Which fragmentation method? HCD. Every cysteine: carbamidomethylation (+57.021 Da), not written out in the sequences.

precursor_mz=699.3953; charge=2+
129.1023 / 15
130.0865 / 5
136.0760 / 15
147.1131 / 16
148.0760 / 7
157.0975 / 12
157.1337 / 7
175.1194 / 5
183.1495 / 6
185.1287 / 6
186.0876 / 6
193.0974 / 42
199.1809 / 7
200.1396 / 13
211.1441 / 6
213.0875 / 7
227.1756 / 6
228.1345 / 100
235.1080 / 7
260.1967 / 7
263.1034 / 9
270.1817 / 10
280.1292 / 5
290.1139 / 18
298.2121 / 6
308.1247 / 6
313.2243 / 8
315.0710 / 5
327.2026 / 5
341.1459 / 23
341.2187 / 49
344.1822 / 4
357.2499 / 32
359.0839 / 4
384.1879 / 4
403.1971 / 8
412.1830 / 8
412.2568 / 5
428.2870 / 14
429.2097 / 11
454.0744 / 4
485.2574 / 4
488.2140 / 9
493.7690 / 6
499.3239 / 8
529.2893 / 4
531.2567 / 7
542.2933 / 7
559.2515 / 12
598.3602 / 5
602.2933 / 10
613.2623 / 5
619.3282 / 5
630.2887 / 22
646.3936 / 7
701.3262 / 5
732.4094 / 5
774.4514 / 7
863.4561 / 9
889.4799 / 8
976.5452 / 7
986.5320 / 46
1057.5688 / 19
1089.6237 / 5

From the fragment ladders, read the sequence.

The neutral mass is 1396.776 Da for the 2+ precursor at m/z 699.3953.

Reading the y ions from the C-terminus, with water plus a proton (19.018) as the start:
y1 147.1131: +128.0953 = K
y2 260.1967: +113.0836 = L/I
y3 357.2499: +97.0532 = P
y4 428.2870: +71.0371 = A
y5 499.3239: +71.0369 = A
y6 646.3936: +147.0697 = F
y7 774.4514: +128.0578 = Q
y8 889.4799: +115.0285 = D
y9 986.5320: +97.0521 = P
y10 1057.5688: +71.0368 = A
Interval from the last y ion to the full peptide (MH+): 340.21 = a gap (residues unknown)

From the N-terminus, the b series, with one proton (1.007) as its origin:
b2 228.1345: +227.1272 = a mass that would fit A + R, or L/I + N, or Q + V
b3 341.2187: +113.0842 = L/I
b4 412.2568: +71.0381 = A

Combined: <227.1272>LAPDQFAAPLK. These steps give only the mass of each gap. Any L could be I.

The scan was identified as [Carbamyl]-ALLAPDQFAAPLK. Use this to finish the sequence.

227.1272: [Carbamyl]-AL, 227.127 by calculation
Whole peptide: calculated 1396.771 Da, measured 1396.776.

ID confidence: very high, 99%
Fragment assignments: 129.1023 [y1-H2O]; 130.0865 [y1-NH3]; 147.1131 [y1]; 157.1337 [int LA-CO]; 183.1495 [int PL-CO]; 185.1287 [int LA]; 199.1809 [int LL-CO]; 200.1396 [a2]; 211.1441 [int PL]; 213.0875 [int PD]; 227.1756 [int LL]; 228.1345 [b2]; 260.1967 [y2]; 298.2121 [int LLA]; 313.2243 [a3]; 341.1459 [int PDQ]; 341.2187 [b3]; 357.2499 [y3]; 412.1830 [int APDQ]; 412.2568 [b4]; 428.2870 [y4]; 485.2574 [y9-NH3(2+)]; 488.2140 [int PDQF]; 493.7690 [y9(2+)]; 499.3239 [y5]; 529.2893 [y10(2+)]; 559.2515 [int PDQFA]; 630.2887 [int PDQFAA]; 646.3936 [y6]; 774.4514 [y7]; 889.4799 [y8]; 986.5320 [y9]; 1057.5688 [y10]